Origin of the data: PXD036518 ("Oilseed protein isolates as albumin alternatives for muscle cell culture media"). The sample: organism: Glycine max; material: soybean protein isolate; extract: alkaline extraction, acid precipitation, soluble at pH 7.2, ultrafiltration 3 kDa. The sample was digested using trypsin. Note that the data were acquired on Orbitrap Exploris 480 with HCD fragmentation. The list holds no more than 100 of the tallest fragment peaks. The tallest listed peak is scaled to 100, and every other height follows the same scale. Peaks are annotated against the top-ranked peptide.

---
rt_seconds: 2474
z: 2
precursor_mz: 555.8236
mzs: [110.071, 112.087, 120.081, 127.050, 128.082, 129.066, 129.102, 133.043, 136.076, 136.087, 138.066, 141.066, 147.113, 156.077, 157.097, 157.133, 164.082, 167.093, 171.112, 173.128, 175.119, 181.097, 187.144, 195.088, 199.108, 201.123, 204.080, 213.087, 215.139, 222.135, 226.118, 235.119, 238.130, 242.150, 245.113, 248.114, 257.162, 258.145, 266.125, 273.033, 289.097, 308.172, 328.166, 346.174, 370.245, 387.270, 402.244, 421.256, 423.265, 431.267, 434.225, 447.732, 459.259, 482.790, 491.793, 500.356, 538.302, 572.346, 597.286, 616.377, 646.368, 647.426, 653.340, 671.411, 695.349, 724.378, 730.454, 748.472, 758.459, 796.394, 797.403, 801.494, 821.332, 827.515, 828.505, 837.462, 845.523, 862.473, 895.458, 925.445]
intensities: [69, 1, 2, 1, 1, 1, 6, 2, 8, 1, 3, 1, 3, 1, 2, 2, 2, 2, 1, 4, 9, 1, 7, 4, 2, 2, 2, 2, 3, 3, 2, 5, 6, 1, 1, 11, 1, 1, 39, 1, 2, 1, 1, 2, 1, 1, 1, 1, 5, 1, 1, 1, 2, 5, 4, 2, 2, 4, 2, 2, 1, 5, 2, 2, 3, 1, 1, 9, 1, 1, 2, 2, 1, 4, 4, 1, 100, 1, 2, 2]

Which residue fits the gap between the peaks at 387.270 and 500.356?
The residue matching the gap of 113.086 is leucine or isoleucine (L/I), residue mass 113.084.

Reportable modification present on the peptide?
No, there is none to report.

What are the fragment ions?
  175.119 y1 +R
  387.270 y3 +LV
  500.356 y4 +L
  647.426 y5 +F
  748.472 y6 +T
  845.523 y7 +P
  423.265 y7^2
  491.793 y8^2 +H
  129.066 b2 +AG
  266.125 b3 +H
  724.378 b7
  837.462 b8 +L
  257.162 y2-NH3
  370.245 y3-NH3
  730.454 y6-H2O
  827.515 y7-H2O
  828.505 y7-NH3
  482.790 y8-H2O^2
  248.114 b3-H2O
  238.130 a3
  167.093 int(GH-CO)
  171.112 int(PT-CO)
  181.097 int(PT-H2O)
  195.088 int(GH)
  199.108 int(PT)
  235.119 int(HP)
  328.166 int(PTF-H2O)
  346.174 int(PTF)
  459.259 int(PTFL)
  572.346 int(PTFLL)
  671.411 int(PTFLLV)
  110.071 immonium H
  112.087 immonium R-NH3
  120.081 immonium F

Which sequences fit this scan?
* AGHPTFLLVR 99%

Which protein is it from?
NmrA-like domain-containing protein (C6TET4, Glycine max), residues 29 to 38 (shared; other genes: 2).

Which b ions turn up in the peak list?
b2, b3, b7 and b8.